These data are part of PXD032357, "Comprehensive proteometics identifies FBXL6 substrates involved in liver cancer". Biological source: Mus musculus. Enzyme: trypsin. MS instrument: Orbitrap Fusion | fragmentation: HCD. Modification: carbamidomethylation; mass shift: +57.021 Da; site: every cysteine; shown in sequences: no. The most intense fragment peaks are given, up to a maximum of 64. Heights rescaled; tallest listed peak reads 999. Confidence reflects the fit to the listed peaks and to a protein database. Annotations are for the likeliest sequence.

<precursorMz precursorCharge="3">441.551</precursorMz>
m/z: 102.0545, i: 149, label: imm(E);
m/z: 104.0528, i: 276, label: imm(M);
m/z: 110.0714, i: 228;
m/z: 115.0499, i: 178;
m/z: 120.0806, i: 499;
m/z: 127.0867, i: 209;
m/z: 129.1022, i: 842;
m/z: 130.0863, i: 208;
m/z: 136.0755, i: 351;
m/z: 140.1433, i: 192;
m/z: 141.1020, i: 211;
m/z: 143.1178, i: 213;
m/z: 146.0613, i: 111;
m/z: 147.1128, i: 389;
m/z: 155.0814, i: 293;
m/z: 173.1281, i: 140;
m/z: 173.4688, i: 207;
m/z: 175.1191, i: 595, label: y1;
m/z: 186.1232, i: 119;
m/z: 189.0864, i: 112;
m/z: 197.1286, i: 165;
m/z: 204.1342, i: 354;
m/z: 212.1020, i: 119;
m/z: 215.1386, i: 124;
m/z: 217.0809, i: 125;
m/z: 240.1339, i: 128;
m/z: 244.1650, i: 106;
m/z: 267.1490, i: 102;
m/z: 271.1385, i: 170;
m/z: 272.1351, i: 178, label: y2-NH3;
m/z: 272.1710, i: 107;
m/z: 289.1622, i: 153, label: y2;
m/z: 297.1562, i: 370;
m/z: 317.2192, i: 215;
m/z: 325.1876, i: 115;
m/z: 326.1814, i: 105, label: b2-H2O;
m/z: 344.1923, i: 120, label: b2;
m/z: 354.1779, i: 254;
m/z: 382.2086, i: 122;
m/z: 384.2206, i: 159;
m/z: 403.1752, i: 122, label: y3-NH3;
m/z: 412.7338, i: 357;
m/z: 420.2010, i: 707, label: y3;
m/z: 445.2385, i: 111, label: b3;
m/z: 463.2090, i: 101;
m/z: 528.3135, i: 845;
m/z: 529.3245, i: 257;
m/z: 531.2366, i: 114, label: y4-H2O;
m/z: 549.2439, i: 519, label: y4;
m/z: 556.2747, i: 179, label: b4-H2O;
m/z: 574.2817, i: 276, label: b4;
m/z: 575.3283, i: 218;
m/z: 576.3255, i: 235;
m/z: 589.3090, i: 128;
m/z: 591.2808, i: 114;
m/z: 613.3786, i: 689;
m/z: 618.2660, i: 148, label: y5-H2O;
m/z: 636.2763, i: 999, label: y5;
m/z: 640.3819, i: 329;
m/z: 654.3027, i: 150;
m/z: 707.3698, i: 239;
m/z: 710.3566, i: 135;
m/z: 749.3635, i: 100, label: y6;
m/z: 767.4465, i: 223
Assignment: TK(+114.04)TEISEMNR - 99%
Molecular formula: C52H91N17O21S
Share of listed intensity explained: 30%
Protein: Keratin, type II cytoskeletal 8 (Krt8, P11679)
Protein positions: 309-318
Neutral mass: 1321.631 Da
Residues the ladder does not order: T1-K2